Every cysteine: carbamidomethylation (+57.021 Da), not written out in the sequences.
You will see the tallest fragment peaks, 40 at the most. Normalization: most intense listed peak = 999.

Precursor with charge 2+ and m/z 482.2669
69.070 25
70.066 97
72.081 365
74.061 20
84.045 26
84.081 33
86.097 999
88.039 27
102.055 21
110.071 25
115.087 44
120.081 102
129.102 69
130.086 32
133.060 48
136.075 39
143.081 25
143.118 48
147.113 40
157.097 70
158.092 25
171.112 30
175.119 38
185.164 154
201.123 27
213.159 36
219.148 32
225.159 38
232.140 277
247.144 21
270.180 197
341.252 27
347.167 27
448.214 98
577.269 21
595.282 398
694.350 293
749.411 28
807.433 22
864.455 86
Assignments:
72.081 → immonium V
74.061 → immonium T
86.097 → immonium L/I
88.039 → immonium D
120.081 → immonium F
129.102 → a2
143.118 → GL-CO internal
157.097 → b2
158.092 → y1-NH3
171.112 → GL internal
175.119 → y1
185.164 → LV-CO internal
213.159 → LV internal
219.148 → VF-CO internal
232.140 → y2
247.144 → VF internal
270.180 → b3
347.167 → y3
448.214 → y4
577.269 → y5-H2O
595.282 → y5
694.350 → y6
807.433 → y7
864.455 → y8
Candidate peptides:
- VGLVFTDGR	0.50
- VGIVFTDGR	0.50

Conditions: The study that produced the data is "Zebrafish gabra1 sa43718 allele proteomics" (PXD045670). The sample derives from Danio rerio. Proteomics of whole brain homogenates from zebrafish larvae carrying the gabra1 sa43718 nonsense allele compared with wildtype siblings. Pools of nine brains per genotype with two biological replicates were analysed to find proteins with abnormal expression after loss of gabra1 function. Experimental condition: material: whole brain homogenate. The peptides come from proteins digested with trypsin. Instrument of acquisition: Q Exactive.